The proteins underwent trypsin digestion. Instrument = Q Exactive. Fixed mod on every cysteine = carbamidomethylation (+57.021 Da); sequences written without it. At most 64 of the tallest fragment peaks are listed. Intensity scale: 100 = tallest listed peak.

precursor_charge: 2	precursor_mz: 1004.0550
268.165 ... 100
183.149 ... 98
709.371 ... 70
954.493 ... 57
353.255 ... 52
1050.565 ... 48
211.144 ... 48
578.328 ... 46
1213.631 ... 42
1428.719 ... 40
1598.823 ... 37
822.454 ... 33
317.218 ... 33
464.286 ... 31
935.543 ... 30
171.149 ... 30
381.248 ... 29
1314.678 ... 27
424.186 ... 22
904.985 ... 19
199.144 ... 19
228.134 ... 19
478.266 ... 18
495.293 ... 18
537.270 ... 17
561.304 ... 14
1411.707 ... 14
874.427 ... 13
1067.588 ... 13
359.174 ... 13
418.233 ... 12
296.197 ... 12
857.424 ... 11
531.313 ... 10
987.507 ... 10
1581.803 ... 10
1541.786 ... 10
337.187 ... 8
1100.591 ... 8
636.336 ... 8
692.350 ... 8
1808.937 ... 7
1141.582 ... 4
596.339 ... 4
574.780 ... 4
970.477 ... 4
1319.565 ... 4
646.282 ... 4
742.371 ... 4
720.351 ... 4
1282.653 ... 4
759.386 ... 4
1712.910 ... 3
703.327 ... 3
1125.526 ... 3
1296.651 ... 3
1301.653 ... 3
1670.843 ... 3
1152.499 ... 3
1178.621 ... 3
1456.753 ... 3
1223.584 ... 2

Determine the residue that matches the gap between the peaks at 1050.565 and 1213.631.
The residue matching the gap of 163.066 is tyrosine (Y), residue mass 163.063.

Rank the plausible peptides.
VVPLGLNTYDLIMNFGIK [near certain]

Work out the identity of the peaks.
a2 at 171.15 | PL-CO internal at 183.15 | b2 at 199.14 | PL internal at 211.14 | LN internal at 228.13 | PLG internal at 268.17 | b3 at 296.20 | y3 at 317.22 | IMN internal at 359.17 | PLGL internal at 381.25 | y4 at 464.29 | PLGLN internal at 495.29 | y5-NH3 at 561.30 | y5 at 578.33 | PLGLNT internal at 596.34 | y6-NH3 at 692.35 | y6 at 709.37 | y7 at 822.45 | y16^2 at 904.99 | y8 at 935.54 | y9 at 1050.57 | y10 at 1213.63 | y11 at 1314.68 | y12 at 1428.72 | y14-NH3 at 1581.80 | y14 at 1598.82

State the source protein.
Secreted phosphoprotein 24 (spp2, Q710A1), residues 62 to 79.

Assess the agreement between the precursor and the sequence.
Theoretical m/z 1004.0528; mass error +2.2 ppm.